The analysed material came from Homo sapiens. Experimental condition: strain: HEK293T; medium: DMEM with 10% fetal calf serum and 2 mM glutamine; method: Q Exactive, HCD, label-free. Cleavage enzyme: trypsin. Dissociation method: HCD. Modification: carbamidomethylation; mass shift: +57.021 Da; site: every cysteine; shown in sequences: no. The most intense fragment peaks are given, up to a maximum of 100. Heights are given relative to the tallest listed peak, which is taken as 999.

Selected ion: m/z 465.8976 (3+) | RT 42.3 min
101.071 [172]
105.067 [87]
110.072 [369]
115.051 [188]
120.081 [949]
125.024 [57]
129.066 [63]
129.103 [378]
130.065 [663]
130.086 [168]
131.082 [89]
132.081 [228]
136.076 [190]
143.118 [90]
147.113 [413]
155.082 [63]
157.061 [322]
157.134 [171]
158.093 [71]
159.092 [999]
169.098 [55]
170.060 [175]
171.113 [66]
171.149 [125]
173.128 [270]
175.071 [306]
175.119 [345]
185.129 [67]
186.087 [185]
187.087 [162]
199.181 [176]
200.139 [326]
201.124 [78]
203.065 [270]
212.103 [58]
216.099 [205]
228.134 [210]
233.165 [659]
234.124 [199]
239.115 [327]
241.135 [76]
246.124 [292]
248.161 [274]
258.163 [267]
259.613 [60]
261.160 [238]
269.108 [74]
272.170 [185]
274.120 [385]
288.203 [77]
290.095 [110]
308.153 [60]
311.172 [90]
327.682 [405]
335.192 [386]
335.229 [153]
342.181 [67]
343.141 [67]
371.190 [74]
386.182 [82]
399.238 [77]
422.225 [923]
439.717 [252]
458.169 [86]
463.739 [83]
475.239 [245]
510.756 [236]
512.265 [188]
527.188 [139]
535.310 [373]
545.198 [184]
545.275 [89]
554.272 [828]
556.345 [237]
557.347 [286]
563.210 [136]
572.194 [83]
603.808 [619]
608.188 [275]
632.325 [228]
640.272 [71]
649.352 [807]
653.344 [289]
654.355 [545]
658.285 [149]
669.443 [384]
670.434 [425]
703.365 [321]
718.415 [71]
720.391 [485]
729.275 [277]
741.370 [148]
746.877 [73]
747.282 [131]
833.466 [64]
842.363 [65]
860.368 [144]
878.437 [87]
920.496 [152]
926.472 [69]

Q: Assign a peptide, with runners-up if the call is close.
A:
* SDSWSLANLSSTK | 99%

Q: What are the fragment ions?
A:
147.113	y1
248.161	y2
335.192	y3
422.225	y4
535.310	y5
649.352	y6
720.391	y7
833.466	y8
920.496	y9
203.065	b2
290.095	b3
563.210	b5
129.103	y1-H2O
130.086	y1-NH3
159.092	y3-H2O 2+
632.325	y6-NH3
703.365	y7-NH3
545.275	y10-NH3 2+
458.169	b4-H2O
545.198	b5-H2O
658.285	b6-H2O
175.071	a2

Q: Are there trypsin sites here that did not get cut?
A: None were missed.

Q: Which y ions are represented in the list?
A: y1, y2, y3, y4, y5, y6, y7, y8 and y9.

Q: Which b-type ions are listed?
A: b2, b3 and b5.

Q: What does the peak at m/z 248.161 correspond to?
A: Peak m/z 248.161 -> y2: the last 2 residues (TK), charge 1+.